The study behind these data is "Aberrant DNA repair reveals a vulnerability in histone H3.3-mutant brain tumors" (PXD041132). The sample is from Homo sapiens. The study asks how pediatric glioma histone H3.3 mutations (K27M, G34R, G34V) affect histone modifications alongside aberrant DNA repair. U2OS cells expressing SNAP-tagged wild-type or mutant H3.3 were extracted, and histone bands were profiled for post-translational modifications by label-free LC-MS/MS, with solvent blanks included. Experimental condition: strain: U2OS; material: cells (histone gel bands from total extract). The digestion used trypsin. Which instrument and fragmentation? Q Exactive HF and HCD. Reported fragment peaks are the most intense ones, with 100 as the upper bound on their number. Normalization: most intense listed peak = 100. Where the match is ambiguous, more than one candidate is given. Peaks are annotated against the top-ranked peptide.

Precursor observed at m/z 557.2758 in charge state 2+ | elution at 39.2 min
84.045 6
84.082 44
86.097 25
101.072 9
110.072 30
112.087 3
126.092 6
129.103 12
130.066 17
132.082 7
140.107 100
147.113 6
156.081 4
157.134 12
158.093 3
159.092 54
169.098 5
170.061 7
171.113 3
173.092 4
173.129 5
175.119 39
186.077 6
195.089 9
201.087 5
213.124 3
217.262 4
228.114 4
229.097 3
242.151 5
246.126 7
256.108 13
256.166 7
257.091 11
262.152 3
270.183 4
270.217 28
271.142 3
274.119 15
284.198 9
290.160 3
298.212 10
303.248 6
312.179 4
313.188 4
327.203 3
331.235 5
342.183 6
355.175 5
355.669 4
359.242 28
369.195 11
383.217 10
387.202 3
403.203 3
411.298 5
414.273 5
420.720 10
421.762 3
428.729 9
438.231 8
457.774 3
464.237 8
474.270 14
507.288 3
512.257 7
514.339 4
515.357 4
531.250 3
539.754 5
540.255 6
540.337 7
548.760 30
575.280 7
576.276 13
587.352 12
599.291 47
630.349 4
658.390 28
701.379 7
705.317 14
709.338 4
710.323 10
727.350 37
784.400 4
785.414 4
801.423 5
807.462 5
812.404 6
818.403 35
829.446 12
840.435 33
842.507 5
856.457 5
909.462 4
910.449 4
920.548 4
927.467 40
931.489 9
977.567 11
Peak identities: y1 +R (175.119) | y2 +H (312.179) | y3 +A (383.217) | y4 +E (512.257) | y5 +S (599.291) | y6 +Q (727.350) | y7 +L (840.435) | y7(2+) (420.720) | y8 +S (927.467) | y8(2+) (464.237) | b2 +WS (274.119) | b3 +L (387.202) | y1-17 (158.093) | y6-18 (709.338) | y6-17 (710.323) | y6-18(2+) (355.175) | y6-17(2+) (355.669) | y8-18 (909.462) | b2-18 (256.108) | b3-18 (369.195) | a2 (246.126) | prec-17(2+) (548.760) | immonium E-18 (84.045) | immonium L/I (86.097) | immonium Q (101.072) | immonium H (110.072) | immonium R-17 (112.087) | immonium W (159.092)
Ranking: {"WSLQSEAHR": "99%"}
Mods: none
Theoretical neutral mass: 1112.5363 Da
Error: +0.7 ppm
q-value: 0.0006
Species: Homo sapiens
Measured neutral mass: 1112.537 Da